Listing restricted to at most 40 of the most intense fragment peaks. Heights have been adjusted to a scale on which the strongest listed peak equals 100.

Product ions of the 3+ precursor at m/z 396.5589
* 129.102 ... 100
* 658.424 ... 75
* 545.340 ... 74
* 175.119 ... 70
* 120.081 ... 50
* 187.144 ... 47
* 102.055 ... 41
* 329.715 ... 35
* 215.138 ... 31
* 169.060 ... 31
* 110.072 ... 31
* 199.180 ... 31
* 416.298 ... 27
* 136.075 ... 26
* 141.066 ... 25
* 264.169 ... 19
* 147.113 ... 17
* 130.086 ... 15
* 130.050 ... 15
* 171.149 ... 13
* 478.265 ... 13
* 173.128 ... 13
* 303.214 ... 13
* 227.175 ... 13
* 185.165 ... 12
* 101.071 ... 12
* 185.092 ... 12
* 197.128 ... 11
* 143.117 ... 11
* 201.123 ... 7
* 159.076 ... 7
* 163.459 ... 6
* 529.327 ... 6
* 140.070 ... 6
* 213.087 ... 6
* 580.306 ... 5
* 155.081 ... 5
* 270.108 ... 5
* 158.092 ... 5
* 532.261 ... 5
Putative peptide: EGETIIELKR, confident
Mods: none
Elemental formula: C51H90N14O18
Mass error: -0.7 ppm
Bond coverage: 5 of 9
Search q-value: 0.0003
Order not fixed by the main ion series: E1-I5
Fragment annotation:
* 129.102 ... 100 unknown
* 658.424 ... 75 y5
* 545.340 ... 74 y4
* 175.119 ... 70 y1
* 120.081 ... 50 unknown
* 187.144 ... 47 internal-TI-CO
* 102.055 ... 41 a1
* 329.715 ... 35 y5++
* 215.138 ... 31 internal-TI
* 169.060 ... 31 b2-H2O
* 110.072 ... 31 unknown
* 199.180 ... 31 internal-II-CO
* 416.298 ... 27 y3
* 136.075 ... 26 unknown
* 141.066 ... 25 unknown
* 264.169 ... 19 y4-H2O++
* 147.113 ... 17 unknown
* 130.086 ... 15 unknown
* 130.050 ... 15 unknown
* 171.149 ... 13 unknown
* 478.265 ... 13 unknown
* 173.128 ... 13 unknown
* 303.214 ... 13 y2
* 227.175 ... 13 internal-II
* 185.165 ... 12 unknown
* 101.071 ... 12 unknown
* 185.092 ... 12 unknown
* 197.128 ... 11 internal-TI-H2O
* 143.117 ... 11 unknown
* 201.123 ... 7 unknown
* 159.076 ... 7 a2
* 163.459 ... 6 unknown
* 529.327 ... 6 unknown
* 140.070 ... 6 unknown
* 213.087 ... 6 unknown
* 580.306 ... 5 unknown
* 155.081 ... 5 unknown
* 270.108 ... 5 unknown
* 158.092 ... 5 y1-NH3
* 532.261 ... 5 unknown

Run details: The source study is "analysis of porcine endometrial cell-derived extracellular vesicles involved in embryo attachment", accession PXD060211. organism=Sus scrofa domesticus. Recorded for this sample: strain: primary endometrial cells; material: extracellular vesicles from cell culture medium; medium: DMEM without fetal bovine serum. Peptides were produced with trypsin as the protease. The mass spectrometer was Q Exactive.